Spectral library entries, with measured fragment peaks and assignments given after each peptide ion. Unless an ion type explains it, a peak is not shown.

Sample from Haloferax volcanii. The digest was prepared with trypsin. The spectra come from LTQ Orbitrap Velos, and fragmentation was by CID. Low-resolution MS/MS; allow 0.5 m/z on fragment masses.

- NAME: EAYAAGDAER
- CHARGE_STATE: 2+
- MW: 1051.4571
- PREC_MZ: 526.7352
175.13	0.037 (y(1)+)
201.08	0.026 (b(2)+)
346.14	0.127 (b(3)-H2O+)
364.27	0.033 (b(3)+)
375.27	0.057 (y(3)+)
417.16	0.376 (b(4)-H2O+)
418.28	0.028 (b(4)-H2O+ 13C)
426.66	0.232 (y(8)++)
435.22	0.076 (b(4)+)
436.23	0.023 (b(4)+ 13C)
488.18	0.495 (b(5)-H2O+)
489.28	0.060 (b(5)-H2O+ 13C)
490.35	0.139 (y(4)+)
491.30	0.060 (y(4)+ 13C)
506.23	0.127 (b(5)+)
517.91	0.457 (parent-H2O++)
545.28	0.057 (b(6)-H2O+)
547.27	1.000 (y(5)+)
548.33	0.070 (y(5)+ 13C)
618.31	0.500 (y(6)+)
619.34	0.048 (y(6)+ 13C)
689.40	0.248 (y(7)+)
690.52	0.018 (y(7)+ 13C)
852.45	0.121 (y(8)+)
Chance of being right: 99%

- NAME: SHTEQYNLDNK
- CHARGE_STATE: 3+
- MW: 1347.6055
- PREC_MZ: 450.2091
136.04	0.097 (imm Y)
225.12	0.043 (b(2)+)
261.06	0.164 (y(2)+)
283.35	0.107 (b(5)-H2O++)
292.16	0.378 (b(5)++)
302.26	0.175 (y(5)++)
364.87	0.301 (b(6)-H2O++)
373.68	0.688 (b(6)++)
376.19	0.713 (y(3)+)
377.24	0.073 (y(3)+ 13C)
383.82	0.357 (y(6)++)
430.79	0.752 (b(7)++)
455.18	0.075 (b(4)+)
472.21	0.138 (y(4)-NH3+)
487.31	0.709 (b(8)++)
489.25	0.952 (y(4)+)
490.23	0.112 (y(4)+ 13C)
544.77	0.112 (b(9)++)
583.24	0.715 (b(5)+)
584.37	0.147 (b(5)+ 13C)
586.32	0.281 (y(5)-NH3+)
587.38	0.047 (y(5)-NH3+ 13C)
603.28	1.000 (y(5)+)
604.29	0.211 (y(5)+ 13C)
746.28	0.174 (b(6)+)
747.32	0.052 (b(6)+ 13C)
749.30	0.292 (y(6)-NH3+)
766.37	0.221 (y(6)+)
767.45	0.068 (y(6)+ 13C)
860.34	0.130 (b(7)+)
861.37	0.030 (b(7)+ 13C)
Chance of being right: 99%